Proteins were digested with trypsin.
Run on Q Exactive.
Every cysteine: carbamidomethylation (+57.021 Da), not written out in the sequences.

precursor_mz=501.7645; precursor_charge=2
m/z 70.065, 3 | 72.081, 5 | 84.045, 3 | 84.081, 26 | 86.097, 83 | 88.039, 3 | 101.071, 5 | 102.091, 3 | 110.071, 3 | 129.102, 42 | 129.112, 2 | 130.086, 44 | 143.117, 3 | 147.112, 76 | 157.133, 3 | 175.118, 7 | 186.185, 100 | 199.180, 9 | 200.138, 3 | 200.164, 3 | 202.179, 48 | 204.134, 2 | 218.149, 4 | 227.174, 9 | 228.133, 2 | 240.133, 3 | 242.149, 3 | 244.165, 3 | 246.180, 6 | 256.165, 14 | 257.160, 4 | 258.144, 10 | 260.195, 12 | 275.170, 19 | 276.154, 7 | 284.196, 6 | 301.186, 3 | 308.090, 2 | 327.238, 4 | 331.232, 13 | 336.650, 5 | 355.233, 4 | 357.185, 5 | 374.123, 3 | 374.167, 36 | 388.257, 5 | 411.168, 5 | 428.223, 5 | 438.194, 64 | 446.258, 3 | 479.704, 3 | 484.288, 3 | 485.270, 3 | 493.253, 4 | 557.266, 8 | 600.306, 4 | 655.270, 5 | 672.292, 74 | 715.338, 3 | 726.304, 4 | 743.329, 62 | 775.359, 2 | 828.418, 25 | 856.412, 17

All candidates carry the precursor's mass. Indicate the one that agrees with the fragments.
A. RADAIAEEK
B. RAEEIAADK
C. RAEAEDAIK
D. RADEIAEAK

Chosen: C (RAEAEDAIK). Ion matches (b and y): 3 for A, 3 for B, 11 for C and 3 for D.

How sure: firm, 99%
Peaks accounted for:
| m/z | ion |
|---|---|
| 86.097 | immonium L/I |
| 147.112 | y(1) |
| 672.292 | b(6) |
| 743.329 | b(7) |
| 130.086 | y(1)-17 |
| 129.102 | y(1)-18 |
| 84.081 | immonium K-17 |
| 828.418 | a(8) |
| 856.412 | b(8) |
| 331.232 | y(3) |
| 260.195 | y(2) |
| 557.266 | b(5) |
| 655.270 | b(6)-17 |
| 357.185 | b(3) |
| 428.223 | b(4) |
| 336.650 | b(6)^2 |
| 726.304 | b(7)-17 |
| 493.253 | prec-17^2 |
| 715.338 | a(7) |
| 88.039 | immonium D |
| 84.045 | immonium E-18 |
| 446.258 | y(4) |
| 129.112 | a(1) |